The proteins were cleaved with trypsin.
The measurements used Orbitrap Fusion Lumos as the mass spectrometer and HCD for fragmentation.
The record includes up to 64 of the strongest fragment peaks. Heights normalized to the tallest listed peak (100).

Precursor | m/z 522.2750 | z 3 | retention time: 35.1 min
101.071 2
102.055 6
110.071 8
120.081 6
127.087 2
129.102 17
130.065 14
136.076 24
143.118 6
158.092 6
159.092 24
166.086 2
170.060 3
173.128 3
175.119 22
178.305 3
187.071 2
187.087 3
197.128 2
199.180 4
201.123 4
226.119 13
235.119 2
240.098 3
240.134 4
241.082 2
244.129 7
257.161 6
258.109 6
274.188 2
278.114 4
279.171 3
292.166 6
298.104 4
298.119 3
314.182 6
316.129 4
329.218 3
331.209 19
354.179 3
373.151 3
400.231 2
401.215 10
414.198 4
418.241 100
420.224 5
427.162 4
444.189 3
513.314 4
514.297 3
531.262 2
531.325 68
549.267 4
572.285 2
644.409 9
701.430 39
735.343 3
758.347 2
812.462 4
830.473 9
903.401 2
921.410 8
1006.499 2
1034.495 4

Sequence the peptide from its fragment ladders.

The precursor at m/z 522.2750, charge 3+, has a neutral mass of 1563.803 Da.

y ions, from the C-terminus, starting at water plus a proton (19.018):
y1 175.119: +156.101 = R
y2 274.188: +99.069 = V
y3 331.209: +57.021 = G
y4 418.241: +87.032 = S
y5 531.325: +113.084 = L/I
y6 644.409: +113.084 = L/I
y7 701.430: +57.021 = G
y8 830.473: +129.043 = E
Subtract the last y ion from the whole peptide (MH+): 734.34 = unidentified residues

b ions, from the N-terminus, starting at a proton (1.007):
b2 292.166: +291.159 = a mass that would fit K + Y
b3 420.224: +128.058 = Q
b4 549.267: +129.043 = E
b5 735.343: +186.076 = W
b 921.410: +186.067 = a mass that would fit W, or A + D, or E + G
b 1034.495: +113.085 = L/I

The steps fix (291.159 Da)QEWEGLLSGVR, where a mass stands for residues that they leave open. L stands for leucine or isoleucine, which have the same mass.

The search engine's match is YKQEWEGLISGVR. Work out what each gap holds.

YK accounts for the 291.159 gap (calc. 291.158).
Calculated mass 1563.805 Da; observed 1563.803 Da.

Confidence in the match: 0.98
Fragment ions: Q immonium at 101.071; E immonium at 102.055; Y immonium at 136.076; y1-NH3+ at 158.092; W immonium at 159.092; IS-CO internal at 173.128; y1+ at 175.119; EG internal at 187.071; IS internal at 201.123; SGV-H2O internal at 226.119; QE-H2O internal at 240.098; SGV internal at 244.129; y2-NH3+ at 257.161; QE internal at 258.109; y2+ at 274.188; b2+ at 292.166; EW-H2O internal at 298.119; y3-NH3+ at 314.182; EW internal at 316.129; y3+ at 331.209; WEG internal at 373.151; y4-H2O+ at 400.231; y4-NH3+ at 401.215; y4+ at 418.241; b3+ at 420.224; QEW internal at 444.189; y5-H2O+ at 513.314; y5-NH3+ at 514.297; b4-H2O+ at 531.262; y5+ at 531.325; b4+ at 549.267; KQEW internal at 572.285; y6+ at 644.409; y7+ at 701.430; b5+ at 735.343; y8-H2O+ at 812.462; y8+ at 830.473; b7-H2O+ at 903.401; b7+ at 921.410; a8+ at 1006.499; b8+ at 1034.495